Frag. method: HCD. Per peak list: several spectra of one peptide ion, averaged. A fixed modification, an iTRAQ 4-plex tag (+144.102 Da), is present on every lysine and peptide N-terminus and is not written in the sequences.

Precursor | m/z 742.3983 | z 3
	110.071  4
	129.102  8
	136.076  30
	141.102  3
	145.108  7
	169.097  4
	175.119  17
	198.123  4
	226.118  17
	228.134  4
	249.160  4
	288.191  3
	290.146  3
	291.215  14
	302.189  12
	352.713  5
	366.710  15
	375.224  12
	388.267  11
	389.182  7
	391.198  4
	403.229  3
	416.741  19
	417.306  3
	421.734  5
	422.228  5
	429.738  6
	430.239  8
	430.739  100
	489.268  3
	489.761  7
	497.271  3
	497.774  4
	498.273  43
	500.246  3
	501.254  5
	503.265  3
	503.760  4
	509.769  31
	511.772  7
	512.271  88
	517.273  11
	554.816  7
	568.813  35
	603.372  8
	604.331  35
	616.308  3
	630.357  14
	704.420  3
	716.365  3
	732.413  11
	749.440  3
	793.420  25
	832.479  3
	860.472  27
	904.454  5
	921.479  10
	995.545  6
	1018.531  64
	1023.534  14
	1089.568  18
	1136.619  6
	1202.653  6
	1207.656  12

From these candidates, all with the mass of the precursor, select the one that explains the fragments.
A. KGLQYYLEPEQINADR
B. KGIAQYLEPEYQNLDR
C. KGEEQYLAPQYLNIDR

Choice C, KGEEQYLAPQYLNIDR.

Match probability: 99%
Fragment ions: y1 = 175.12; y2 = 290.15; y3 = 403.23; y4 = 517.27; y5 = 630.36; y6 = 793.42; y7 = 921.48; y8 = 1018.53; y8^2+ = 509.77; y9 = 1089.57; y10 = 1202.65; b1 = 417.31; b3 = 603.37; b3^2+ = 302.19; b4 = 732.41; b4^2+ = 366.71; b5 = 860.47; b5^2+ = 430.74; b6 = 1023.53; b6^2+ = 512.27; b7 = 1136.62; b7^2+ = 568.81; b8 = 1207.66; b8^2+ = 604.33; y4-NH3 = 500.25; y7-NH3 = 904.45; y8-NH3^2+ = 501.25; b5-H2O^2+ = 421.73; b5-NH3^2+ = 422.23; b6-H2O^2+ = 503.27; b6-NH3^2+ = 503.76; a4 = 704.42; a5 = 832.48; a6 = 995.55; internal AP-CO = 141.10; internal AP = 169.10; internal PQ-CO = 198.12; internal PQ = 226.12; internal LN = 228.13; internal PQY = 389.18; internal YLN = 391.20; internal PQYLN = 616.31; imm Y = 136.08; tag ion = 145.11